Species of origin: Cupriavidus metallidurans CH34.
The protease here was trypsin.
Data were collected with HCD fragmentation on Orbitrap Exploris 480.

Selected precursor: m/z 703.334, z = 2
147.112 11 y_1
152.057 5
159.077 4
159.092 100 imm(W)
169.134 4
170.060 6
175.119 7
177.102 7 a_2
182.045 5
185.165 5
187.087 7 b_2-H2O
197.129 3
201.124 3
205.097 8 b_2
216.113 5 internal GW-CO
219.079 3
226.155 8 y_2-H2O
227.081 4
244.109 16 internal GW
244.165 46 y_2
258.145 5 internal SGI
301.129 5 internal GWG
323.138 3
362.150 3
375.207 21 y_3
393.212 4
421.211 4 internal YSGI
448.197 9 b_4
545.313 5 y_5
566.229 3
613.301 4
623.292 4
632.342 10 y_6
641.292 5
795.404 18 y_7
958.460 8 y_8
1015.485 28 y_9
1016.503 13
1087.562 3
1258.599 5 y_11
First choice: FGWGYYSGIMPK
Match confidence: very high, 99%
Alternative assignments: none in contention
Elemental formula: C69H92N14O16S
Theoretical neutral mass: 1404.6536 Da
Bonds covered: 10 of 11
Source protein: ABC-type dipeptide/oligopeptide/nickel transport system, substrate binding protein (dppA, Q1LEI6)
Position in protein: 199-210
Neutral mass: 1404.653 Da